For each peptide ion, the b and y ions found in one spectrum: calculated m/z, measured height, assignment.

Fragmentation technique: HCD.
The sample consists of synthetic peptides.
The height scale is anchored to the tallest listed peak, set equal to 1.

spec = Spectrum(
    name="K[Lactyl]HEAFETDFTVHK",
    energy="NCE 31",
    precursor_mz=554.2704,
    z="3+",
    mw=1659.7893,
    mz_array=np.array([147.1128,269.6346,284.1717,316.1818,338.1823,343.1689,373.6952,383.2401,424.2191,467.2249,484.2878,538.2620,562.2745,589.2617,631.3562,685.3304,746.3832,757.8492,814.3730,847.4308,976.4734,1030.4476]),
    intensity_array=np.array([1.00,0.07,0.17,0.14,0.41,0.14,0.05,0.06,0.17,0.17,0.10,0.78,0.15,0.09,0.24,0.45,0.40,0.30,0.41,0.12,0.21,0.03]),
    ion=["y1","b4^2","y2","y5^2","b2","b5^2","y6^2","y3","y7^2","b3","y4","b4","y9^2","b9^2","y5","b5","y6","b12^2","b6","y7","y8","b8"]
)

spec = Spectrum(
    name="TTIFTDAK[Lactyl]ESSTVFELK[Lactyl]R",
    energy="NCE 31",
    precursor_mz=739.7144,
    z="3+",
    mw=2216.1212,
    mz_array=np.array([175.1190,203.1026,316.1867,375.2350,382.7187,432.2529,463.2551,475.7451,488.3191,540.2664,564.3028,583.7824,617.3617,627.2985,679.3297,734.3881,764.4301,800.8907,863.4985,865.4120,950.4829,964.5462,1051.5782,1079.5255,1138.6102,1166.5576,1267.6528,1467.7689]),
    intensity_array=np.array([0.49,0.30,0.06,0.16,0.02,0.02,0.06,0.02,0.22,0.06,0.04,0.03,0.28,0.01,0.03,0.02,1.00,0.01,0.21,0.02,0.03,0.23,0.08,0.01,0.14,0.03,0.05,0.01]),
    ion=["y1","b2","b3","y2","y5^2","y6^2","b4","b8^2","y3","b9^2","b5","b10^2","y4","b11^2","b6","y11^2","y5","b14^2","y6","b15^2","b8","y7","y8","b9","y9","b10","y10","y11"]
)

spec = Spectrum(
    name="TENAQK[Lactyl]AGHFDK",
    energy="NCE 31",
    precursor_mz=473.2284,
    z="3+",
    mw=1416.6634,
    mz_array=np.array([147.1128,205.1077,231.0975,262.1397,273.6372,302.1479,337.6665,345.1405,372.6798,409.2082,416.1776,437.7245,501.7538,537.2723,544.2361,546.2671,578.7727,594.2938,603.2885,658.8151,674.3256,744.3522,874.4418,1002.5003,1073.5375]),
    intensity_array=np.array([0.53,0.04,1.00,0.50,0.07,0.10,0.17,0.16,0.06,0.47,0.08,0.33,0.22,0.46,0.07,0.23,0.01,0.47,0.52,0.07,0.76,0.02,0.66,0.16,0.01]),
    ion=["y1","y3^2","b2","y2","y4^2","y5^2","y6^2","b3","b6^2","y3","b4","y7^2","y8^2","y9^2","b5","y4","b10^2","y10^2","y5","y11^2","y6","b6","y7","y8","y9"]
)

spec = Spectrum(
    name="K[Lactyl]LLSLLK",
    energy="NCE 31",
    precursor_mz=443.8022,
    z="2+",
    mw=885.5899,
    mz_array=np.array([147.1128,260.1969,314.2074,373.2809,427.2915,514.3235,573.3970,627.4076,740.4916]),
    intensity_array=np.array([0.71,0.39,0.45,0.20,0.18,0.56,1.00,0.22,0.03]),
    ion=["y1","y2","b2","y3","b3","b4","y5","b5","b6"]
)

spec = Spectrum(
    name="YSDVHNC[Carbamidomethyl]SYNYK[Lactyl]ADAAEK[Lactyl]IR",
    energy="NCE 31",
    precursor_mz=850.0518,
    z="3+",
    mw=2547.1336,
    mz_array=np.array([175.1190,251.1026,288.2030,344.7030,366.1296,465.1980,488.3191,573.3117,602.2569,617.3617,654.8433,688.3988,711.8648,759.4359,793.3965,874.4629,945.5000,966.3969,973.9493,1030.9182,1145.6161,1193.0425,1308.6794,1422.7223,1585.7856]),
    intensity_array=np.array([0.35,0.06,0.07,0.01,0.03,0.04,0.11,0.11,0.08,0.30,0.01,0.24,0.02,0.43,0.32,0.60,1.00,0.01,0.01,0.01,0.15,0.02,0.06,0.02,0.02]),
    ion=["y1","b2","y2","y5^2","b3","b4","y3","y9^2","b5","y4","y10^2","y5","y11^2","y6","y12^2","y7","y8","b16^2","y15^2","b17^2","y9","y19^2","y10","y11","y12"]
)

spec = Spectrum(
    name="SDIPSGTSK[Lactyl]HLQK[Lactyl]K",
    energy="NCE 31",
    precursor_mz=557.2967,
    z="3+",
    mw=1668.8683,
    mz_array=np.array([147.1128,203.0663,316.1503,347.2289,363.2189,463.2769,473.2298,475.2875,585.8275,588.3715,629.3435,677.8699,725.4304,945.4524,1012.5786,1170.6477,1257.6797,1354.7325]),
    intensity_array=np.array([0.33,0.29,0.08,0.14,0.02,0.01,0.06,0.07,0.12,0.18,0.21,1.00,0.08,0.01,0.04,0.06,0.03,0.01]),
    ion=["y1","b2","b3","y2","y5^2","y6^2","b9^2","y3","y9^2","y4","y10^2","y11^2","y5","b9","y7","y9","y10","y11"]
)

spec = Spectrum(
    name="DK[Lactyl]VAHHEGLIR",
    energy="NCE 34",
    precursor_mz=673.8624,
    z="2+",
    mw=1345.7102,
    mz_array=np.array([175.1190,288.2030,316.1503,362.7086,415.2187,431.2381,458.3085,466.7567,473.7225,486.2558,516.2909,530.2645,587.3511,616.3489,623.3148,724.4100,861.4689,889.4163,932.5061,1031.5745,1059.5217]),
    intensity_array=np.array([0.98,0.28,1.00,0.16,0.38,0.35,0.35,0.22,0.06,0.12,0.20,0.11,0.44,0.18,0.20,0.98,0.71,0.10,0.83,0.41,0.13]),
    ion=["y1","y2","b2","y6^2","b3","y7^2","y4","y8^2","b8^2","b4","y9^2","b9^2","y5","y10^2","b5","y6","y7","b7","y8","y9","b9"]
)

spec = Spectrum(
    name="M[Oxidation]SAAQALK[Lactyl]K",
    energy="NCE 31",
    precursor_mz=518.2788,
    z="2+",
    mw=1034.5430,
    mz_array=np.array([147.1128,235.0747,306.1118,330.2080,347.2289,377.1489,401.2451,444.7611,445.2260,460.3130,505.2075,531.3501,576.2446,659.4086,689.3287,730.4457,801.4828,888.5149,889.4448]),
    intensity_array=np.array([1.00,0.96,0.51,0.05,0.66,0.17,0.07,0.01,0.03,0.32,0.03,0.52,0.03,0.57,0.09,0.76,0.62,0.40,0.17]),
    ion=["y1","b2","b3","y5^2","y2","b4","y7^2","y8^2","b8^2","y3","b5","y4","b6","y5","b7","y6","y7","y8","b8"]
)

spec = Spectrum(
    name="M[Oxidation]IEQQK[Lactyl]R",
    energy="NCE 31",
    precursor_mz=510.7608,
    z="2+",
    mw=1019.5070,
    mz_array=np.array([175.1190,261.1267,316.1797,375.2350,380.7010,390.1693,437.2431,503.2936,518.2279,631.3522,646.2865,760.3948,846.4026,873.4789]),
    intensity_array=np.array([0.18,0.22,0.01,0.10,0.02,0.11,0.01,0.20,0.01,0.37,0.01,1.00,0.01,0.12]),
    ion=["y1","b2","y4^2","y2","y5^2","b3","y6^2","y3","b4","y4","b5","y5","b6","y6"]
)

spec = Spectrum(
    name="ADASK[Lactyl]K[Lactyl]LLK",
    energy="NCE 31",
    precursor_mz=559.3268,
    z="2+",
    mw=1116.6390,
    mz_array=np.array([147.1128,187.0713,258.1085,260.1969,345.1405,373.1900,373.2809,387.2602,430.7762,466.2948,486.2740,523.8082,545.2566,573.3970,745.3727,773.5131,858.4567,860.5452,931.5823,1046.6093]),
    intensity_array=np.array([1.00,0.70,0.11,0.26,0.05,0.01,0.17,0.02,0.17,0.06,0.02,0.01,0.02,0.43,0.01,0.35,0.03,0.56,0.36,0.13]),
    ion=["y1","b2","b3","y2","b4","b6^2","y3","y5^2","y6^2","y7^2","b8^2","y8^2","b5","y4","b6","y5","b7","y6","y7","y8"]
)

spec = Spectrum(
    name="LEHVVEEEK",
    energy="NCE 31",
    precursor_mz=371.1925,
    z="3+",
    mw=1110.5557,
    mz_array=np.array([147.1128,190.6001,203.1026,240.1343,243.1339,267.6239,276.1554,289.6685,317.1581,354.1898,380.1928,405.1980,418.7111,435.2218,479.2613,499.7431,534.2406,578.3297,633.3090,707.3723,732.3774,836.4149,869.4363]),
    intensity_array=np.array([1.00,0.05,0.01,0.23,0.08,0.01,0.79,0.01,0.06,0.18,0.87,0.24,0.01,0.50,0.35,0.56,0.74,0.25,0.67,0.12,0.61,0.01,0.03]),
    ion=["y1","b3^2","y3^2","b4^2","b2","y4^2","y2","b5^2","y5^2","b6^2","b3","y3","b7^2","y7^2","b4","y8^2","y4","b5","y5","b6","y6","b7","y7"]
)

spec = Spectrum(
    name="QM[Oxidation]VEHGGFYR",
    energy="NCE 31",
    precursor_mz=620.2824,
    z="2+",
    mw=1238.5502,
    mz_array=np.array([175.1190,276.1013,368.6799,375.1697,433.2012,482.7354,485.2507,504.2122,542.2722,556.2531,599.2936,641.2712,736.3525,865.3951,964.4636]),
    intensity_array=np.array([0.49,0.19,0.41,0.02,0.24,0.13,0.06,0.16,0.14,0.05,0.90,0.04,1.00,0.42,0.66]),
    ion=["y1","b2","y6^2","b3","y7^2","y8^2","y3","b4","y4","y9^2","y5","b5","y6","y7","y8"]
)

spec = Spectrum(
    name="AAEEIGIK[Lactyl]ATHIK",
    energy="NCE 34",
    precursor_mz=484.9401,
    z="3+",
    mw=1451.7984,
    mz_array=np.array([143.0815,147.1128,260.1969,272.1241,385.2320,397.2558,401.1667,441.7740,470.2847,498.3035,526.8268,569.3406,571.2722,591.3481,684.3563,769.4567,882.5407,939.5622,1052.6462,1181.6888]),
    intensity_array=np.array([0.60,0.23,0.17,0.10,0.26,0.26,0.11,0.12,0.26,0.34,0.15,0.68,0.04,0.03,0.02,1.00,0.17,0.95,0.18,0.03]),
    ion=["b2","y1","y2","b3","y6^2","y3","b4","y7^2","y8^2","y4","y9^2","y5","b6","y10^2","b7","y6","y7","y8","y9","y10"]
)

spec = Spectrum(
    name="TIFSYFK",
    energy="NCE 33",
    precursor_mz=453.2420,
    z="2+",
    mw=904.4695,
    mz_array=np.array([147.1128,215.1390,294.1812,457.2445,544.2766,691.3450]),
    intensity_array=np.array([0.30,0.26,0.75,0.29,0.37,1.00]),
    ion=["y1","b2","y2","y3","y4","y5"]
)